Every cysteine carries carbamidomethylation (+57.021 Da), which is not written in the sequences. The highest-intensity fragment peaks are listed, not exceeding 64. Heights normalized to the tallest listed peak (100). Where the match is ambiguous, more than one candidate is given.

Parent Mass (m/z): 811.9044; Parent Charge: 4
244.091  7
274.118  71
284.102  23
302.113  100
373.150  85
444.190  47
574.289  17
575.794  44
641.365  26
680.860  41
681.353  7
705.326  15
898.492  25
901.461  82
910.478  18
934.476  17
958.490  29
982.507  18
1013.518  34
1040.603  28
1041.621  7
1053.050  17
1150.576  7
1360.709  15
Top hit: DWAAVGNALDQHQLAFFPLHDWAPQLQR
Estimated confidence: 0.90
Chemical formula: C150H214N42O40
Precursor error: -3.6 ppm
Matched intensity: 80%
Assignments: 641.365 (y(5)), 898.492 (y(7)), 1013.518 (y(8)), 1150.576 (y(9)), 575.794 (y(9)(2+)), 1360.709 (y(11)), 680.860 (y(11)(2+)), 901.461 (y(23)(3+)), 934.476 (y(24)(3+)), 302.113 (b(2)), 373.150 (b(3)), 444.190 (b(4)), 284.102 (b(2)-H2O), 274.118 (a(2)), 244.091 (int(DQ))

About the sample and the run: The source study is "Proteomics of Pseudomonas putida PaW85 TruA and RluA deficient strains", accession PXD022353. Biological source: Pseudomonas putida KT2440. Cleaved with trypsin. MS/MS acquired on LTQ Orbitrap XL.